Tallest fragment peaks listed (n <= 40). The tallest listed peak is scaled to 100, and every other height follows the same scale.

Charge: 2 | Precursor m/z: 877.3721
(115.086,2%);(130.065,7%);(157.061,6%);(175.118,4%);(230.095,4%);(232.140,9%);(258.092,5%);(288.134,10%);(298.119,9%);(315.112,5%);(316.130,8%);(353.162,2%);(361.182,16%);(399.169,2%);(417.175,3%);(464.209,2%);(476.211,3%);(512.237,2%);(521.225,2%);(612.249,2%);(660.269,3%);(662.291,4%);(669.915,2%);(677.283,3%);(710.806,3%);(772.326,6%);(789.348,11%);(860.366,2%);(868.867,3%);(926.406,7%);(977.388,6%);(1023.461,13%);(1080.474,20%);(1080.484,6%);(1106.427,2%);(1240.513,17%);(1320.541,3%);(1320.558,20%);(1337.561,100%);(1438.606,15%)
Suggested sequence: EWTPC(+57.02)GPHQGQDEGR (confidence 0.99)
Modifications: carbamidomethylation on C5
Elemental formula: C72H104N24O26S
Precursor mass error: +1.3 ppm
Share of listed intensity explained: 77%
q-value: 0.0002
Identified fragments: y1 = 175.118, y2 = 232.140, y3 = 361.182, y4 = 476.211, y7 = 789.348, y8 = 926.406, y9 = 1023.461, y9^2 = 512.237, y10 = 1080.484, y11 = 1240.513, y12 = 1337.561, y13 = 1438.606, b2 = 316.130, b3 = 417.175, y7-NH3 = 772.326, y11-NH3^2 = 612.249, y12-NH3 = 1320.541, y13-H2O^2 = 710.806, b2-H2O = 298.119, b3-H2O = 399.169, a2 = 288.134, parent-NH3^2 = 868.867, internal-PC(+57.02)-CO = 230.095, internal-PC(+57.02) = 258.092, internal-PC(+57.02)G = 315.112, internal-PC(+57.02)GPHQ = 677.283

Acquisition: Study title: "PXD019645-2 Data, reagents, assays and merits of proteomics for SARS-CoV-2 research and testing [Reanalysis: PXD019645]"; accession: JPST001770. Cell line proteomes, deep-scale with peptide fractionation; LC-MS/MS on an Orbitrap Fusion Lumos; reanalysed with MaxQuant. Proteolytic enzyme: trypsin. Measurements were performed with Orbitrap Fusion Lumos as the instrument.